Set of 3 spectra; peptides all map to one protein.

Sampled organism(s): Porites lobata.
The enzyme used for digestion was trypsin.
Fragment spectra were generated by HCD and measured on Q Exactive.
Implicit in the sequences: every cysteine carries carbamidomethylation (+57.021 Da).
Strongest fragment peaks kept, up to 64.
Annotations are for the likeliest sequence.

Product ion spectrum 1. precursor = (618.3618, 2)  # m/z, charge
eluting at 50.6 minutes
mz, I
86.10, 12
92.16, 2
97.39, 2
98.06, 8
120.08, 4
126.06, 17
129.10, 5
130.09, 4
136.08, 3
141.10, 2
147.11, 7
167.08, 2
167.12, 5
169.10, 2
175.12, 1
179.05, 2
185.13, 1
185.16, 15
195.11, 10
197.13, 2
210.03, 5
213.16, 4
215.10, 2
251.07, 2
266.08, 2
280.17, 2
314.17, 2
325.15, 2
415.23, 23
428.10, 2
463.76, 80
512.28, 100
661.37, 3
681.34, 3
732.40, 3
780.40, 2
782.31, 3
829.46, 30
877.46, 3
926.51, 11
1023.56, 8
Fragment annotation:
147.11	y1
661.37	y7
732.40	y8
829.46	y9
415.23	y9++
926.51	y10
463.76	y10++
1023.56	y11
512.28	y11++
213.16	b2
129.10	y1-H2O
130.09	y1-NH3
185.16	a2
141.10	int PA-CO
167.12	int PP-CO
169.10	int PA
195.11	int PP
197.13	int VP
86.10	imm L/I
120.08	imm F
Peptide: LVPPPAGFGGPVK 99%

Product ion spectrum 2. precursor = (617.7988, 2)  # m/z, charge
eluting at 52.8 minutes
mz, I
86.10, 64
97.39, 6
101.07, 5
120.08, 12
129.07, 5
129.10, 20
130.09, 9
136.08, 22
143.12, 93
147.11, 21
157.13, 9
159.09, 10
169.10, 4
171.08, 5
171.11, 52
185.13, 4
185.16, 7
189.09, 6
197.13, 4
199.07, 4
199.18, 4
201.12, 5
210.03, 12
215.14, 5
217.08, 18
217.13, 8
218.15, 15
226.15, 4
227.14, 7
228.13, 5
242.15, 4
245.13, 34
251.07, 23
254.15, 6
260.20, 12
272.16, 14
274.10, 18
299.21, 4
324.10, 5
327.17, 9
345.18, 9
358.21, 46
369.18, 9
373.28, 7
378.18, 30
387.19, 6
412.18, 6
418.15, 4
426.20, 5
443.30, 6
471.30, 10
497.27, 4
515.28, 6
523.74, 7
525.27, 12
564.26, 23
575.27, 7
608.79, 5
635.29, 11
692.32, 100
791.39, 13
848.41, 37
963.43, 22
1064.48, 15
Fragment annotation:
147.11	y1
218.15	y2
378.18	y3
564.26	y4
635.29	y5
692.32	y6
791.39	y7
848.41	y8
963.43	y9
1064.48	y10
171.11	b2
272.16	b3
387.19	b4
129.10	y1-H2O
130.09	y1-NH3
201.12	y2-NH3
523.74	y10-H2O++
254.15	b3-H2O
369.18	b4-H2O
426.20	b5-H2O
525.27	b6-H2O
143.12	a2
608.79	prec-H2O++
101.07	int GA-CO
129.07	int GA
189.09	int TD-CO
197.13	int LT-H2O
199.07	int TD-H2O
215.14	int LT
217.08	int TD
228.13	int VGA
274.10	int TDG
418.15	int AWC
86.10	imm L/I
159.09	imm W
Peptide: GLTDGVGAWCAK 99%

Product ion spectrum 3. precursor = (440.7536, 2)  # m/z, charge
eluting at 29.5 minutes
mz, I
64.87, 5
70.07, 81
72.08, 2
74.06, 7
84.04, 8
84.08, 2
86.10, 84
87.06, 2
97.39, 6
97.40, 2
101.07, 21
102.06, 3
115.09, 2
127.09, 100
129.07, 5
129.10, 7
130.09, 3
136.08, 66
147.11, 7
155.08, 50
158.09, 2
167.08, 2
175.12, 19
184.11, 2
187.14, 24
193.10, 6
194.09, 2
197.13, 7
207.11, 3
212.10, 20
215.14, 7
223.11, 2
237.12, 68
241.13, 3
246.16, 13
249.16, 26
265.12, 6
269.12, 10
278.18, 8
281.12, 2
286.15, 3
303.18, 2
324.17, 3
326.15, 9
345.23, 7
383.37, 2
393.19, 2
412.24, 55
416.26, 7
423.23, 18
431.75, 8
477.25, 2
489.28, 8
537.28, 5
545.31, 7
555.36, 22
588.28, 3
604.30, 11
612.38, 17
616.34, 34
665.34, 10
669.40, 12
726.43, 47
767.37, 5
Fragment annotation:
175.12	y1
246.16	y2
345.23	y3
555.36	y5
278.18	y5++
612.38	y6
669.40	y7
726.43	y8
412.24	y9++
155.08	b2
212.10	b3
269.12	b4
326.15	b5
158.09	y1-NH3
194.09	b3-H2O
127.09	a2
184.11	a3
241.13	a4
431.75	prec-H2O++
70.07	imm P
72.08	imm V
86.10	imm L/I
Peptide: GPGGGPLVAR 99%

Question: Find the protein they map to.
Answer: Uncharacterized protein (PLOB_00021375, A0ABN8NM82).

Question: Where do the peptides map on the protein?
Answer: GLTDGVGAWCAK (115-126), GPGGGPLVAR (204-213), LVPPPAGFGGPVK (1182-1194).

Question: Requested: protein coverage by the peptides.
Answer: Coverage = 35/1261 residues = 3%.